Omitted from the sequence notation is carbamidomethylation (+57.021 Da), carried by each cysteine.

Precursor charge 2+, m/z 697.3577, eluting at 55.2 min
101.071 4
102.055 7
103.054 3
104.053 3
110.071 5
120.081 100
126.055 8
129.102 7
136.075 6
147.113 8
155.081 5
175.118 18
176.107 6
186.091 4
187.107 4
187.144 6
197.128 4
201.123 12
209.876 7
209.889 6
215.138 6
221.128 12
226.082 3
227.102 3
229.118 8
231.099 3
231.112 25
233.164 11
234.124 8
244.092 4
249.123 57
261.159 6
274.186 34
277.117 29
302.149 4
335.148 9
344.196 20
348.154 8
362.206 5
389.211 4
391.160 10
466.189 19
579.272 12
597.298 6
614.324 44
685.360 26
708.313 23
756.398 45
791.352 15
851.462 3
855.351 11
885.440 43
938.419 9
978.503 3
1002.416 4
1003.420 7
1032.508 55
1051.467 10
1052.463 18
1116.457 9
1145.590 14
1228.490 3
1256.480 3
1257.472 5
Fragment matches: 120.081 [immonium F], 249.123 [b2], 1032.508 [y9], 756.398 [y7], 614.324 [y5], 885.440 [y8], 274.186 [y2], 277.117 [int(FE)], 685.360 [y6], 231.112 [b2-H2O], 344.196 [b3-H2O], 175.118 [y1], 1145.590 [y10], 221.128 [a2], 233.164 [int(IF-CO)], 348.154 [int(FEA)], 102.055 [immonium E], 187.144 [int(TI-CO)], 261.159 [int(IF)], 215.138 [int(TI)], 597.298 [y5-NH3], 362.206 [b3], 389.211 [y3], 244.092 [int(QD)], 101.071 [immonium Q], 197.128 [int(TI-H2O)]
Peptide matches:
1. FTIFEAAPQDVR (99%)
Elemental formula: C64H96N16O19 | Backbone bonds with an ion: 9 of 11 | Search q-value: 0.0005 | From protein: Serine/threonine-protein phosphatase (LOC116287271, A0A6P8HBC2) | Specificity: one end was not made by the enzyme | Stretches of unproven order: F1-T2, P8-Q9

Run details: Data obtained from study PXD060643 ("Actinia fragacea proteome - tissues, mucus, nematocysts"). Species: Actinia fragacea. Recorded for this sample: extract: SDT buffer protein extract, trypsin digest. Protein cleavage by trypsin. Analysis was carried out on Q Exactive HF.